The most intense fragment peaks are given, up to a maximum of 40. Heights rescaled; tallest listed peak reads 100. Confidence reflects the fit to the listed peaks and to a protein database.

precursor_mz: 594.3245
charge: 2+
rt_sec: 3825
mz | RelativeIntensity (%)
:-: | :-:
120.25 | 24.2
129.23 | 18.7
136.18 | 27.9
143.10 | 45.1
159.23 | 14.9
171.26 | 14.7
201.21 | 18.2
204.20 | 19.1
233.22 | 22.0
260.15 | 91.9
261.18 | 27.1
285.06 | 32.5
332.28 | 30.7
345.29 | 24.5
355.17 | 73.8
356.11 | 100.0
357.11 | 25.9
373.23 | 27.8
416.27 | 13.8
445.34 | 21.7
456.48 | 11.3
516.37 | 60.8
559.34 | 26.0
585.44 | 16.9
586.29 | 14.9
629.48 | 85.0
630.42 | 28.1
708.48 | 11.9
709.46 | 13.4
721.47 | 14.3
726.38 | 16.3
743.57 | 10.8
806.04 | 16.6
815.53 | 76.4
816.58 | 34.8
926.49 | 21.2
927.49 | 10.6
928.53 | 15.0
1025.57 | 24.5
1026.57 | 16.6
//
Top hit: SGDLWIAIQGK (confidence 99%)
Modifications: none; Molecular formula: C54H86N14O16; Calculated mass: 1186.6346 Da; Mass error: -0.1 ppm; Cleavages seen: 7 of 10; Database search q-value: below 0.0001; Protein: Delta(8)-fatty-acid desaturase 1 (SLD1, Q9ZRP7); Position in protein: 21-31; Protein's organism: Arabidopsis thaliana; Neutral mass: 1186.634 Da; Residues whose order the peaks leave open: S1-D3, G10-K11
Assignments: {"y2 +GK": 204.20, "y3 +Q": 332.28, "y4 +I": 445.34, "y5 +A": 516.37, "y6 +I": 629.48, "y7 +W": 815.53, "y8 +L": 928.53, "b3 +SGD": 260.15, "b4 +L": 373.23, "b5 +W": 559.34, "b7 +IA": 743.57, "y1-H2O": 129.23, "b4-H2O": 355.17, "a4": 345.29, "p-H2O++": 585.44, "imm W": 159.23, "y6 M+1": 630.42, "y7 M+1": 816.58}

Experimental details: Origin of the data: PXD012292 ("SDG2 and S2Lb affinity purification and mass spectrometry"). Taxonomy: Arabidopsis thaliana. Anti-GFP or anti-MYC trap immunoprecipitation from 10-day-old seedlings in modified RIPA buffer; single SDS-PAGE gel slice, in-gel trypsin/LysC digestion; nanoLC C18 100-min gradient on Orbitrap Fusion, HCD MS/MS in ion trap. Sample details: material: seedlings; time: 10 days old. The enzyme used for digestion was trypsin. Instrument used: Orbitrap Fusion. Fragment m/z values are accurate only to about 0.5.